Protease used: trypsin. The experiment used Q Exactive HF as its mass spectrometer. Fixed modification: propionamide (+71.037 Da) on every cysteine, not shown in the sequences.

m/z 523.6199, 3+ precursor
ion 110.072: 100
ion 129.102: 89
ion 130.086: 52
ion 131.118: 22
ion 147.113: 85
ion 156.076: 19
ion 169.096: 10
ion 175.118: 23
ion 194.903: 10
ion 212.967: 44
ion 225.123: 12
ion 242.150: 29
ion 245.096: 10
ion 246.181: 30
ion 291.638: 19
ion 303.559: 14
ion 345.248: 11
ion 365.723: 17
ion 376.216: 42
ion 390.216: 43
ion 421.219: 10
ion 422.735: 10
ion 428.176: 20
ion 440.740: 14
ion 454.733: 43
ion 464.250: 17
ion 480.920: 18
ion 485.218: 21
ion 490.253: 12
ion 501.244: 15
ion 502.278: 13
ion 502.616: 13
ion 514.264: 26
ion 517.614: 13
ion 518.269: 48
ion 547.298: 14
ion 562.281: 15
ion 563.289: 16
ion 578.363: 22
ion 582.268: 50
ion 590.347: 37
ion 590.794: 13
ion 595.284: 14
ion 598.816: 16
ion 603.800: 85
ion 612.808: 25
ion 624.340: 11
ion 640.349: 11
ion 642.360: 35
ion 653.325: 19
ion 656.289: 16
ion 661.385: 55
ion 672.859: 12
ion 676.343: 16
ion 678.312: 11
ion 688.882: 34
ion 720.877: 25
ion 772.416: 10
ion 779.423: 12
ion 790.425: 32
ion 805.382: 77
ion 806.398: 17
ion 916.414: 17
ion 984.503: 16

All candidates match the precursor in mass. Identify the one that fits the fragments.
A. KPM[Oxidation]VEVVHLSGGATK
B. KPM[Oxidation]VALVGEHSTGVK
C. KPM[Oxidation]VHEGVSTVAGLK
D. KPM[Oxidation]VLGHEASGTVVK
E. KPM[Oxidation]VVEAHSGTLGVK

D, which is KPM[Oxidation]VLGHEASGTVVK.

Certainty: very strong, 99%
Fragment matches: y1 147.113 | y2 246.181 | y3 345.248 | y6 590.347 | y7 661.385 | y8 790.425 | y9 2+ 464.250 | y10 984.503 | y14 2+ 720.877 | y14 3+ 480.920 | b6 642.360 | b7 779.423 | b7 2+ 390.216 | b8 2+ 454.733 | b9 2+ 490.253 | b11 2+ 562.281 | b12 2+ 612.808 | y1-H2O 129.102 | y1-NH3 130.086 | y8-H2O 772.416 | y14-CH4SO 2+ 688.882 | b6-CH4SO 578.363 | b12-H2O 2+ 603.800 | b13-H2O 2+ 653.325 | p-H2O 3+ 517.614 | internal-PM[Oxidation] 245.096 | internal-PM[Oxidation]VLG 514.264 | imm. H 110.072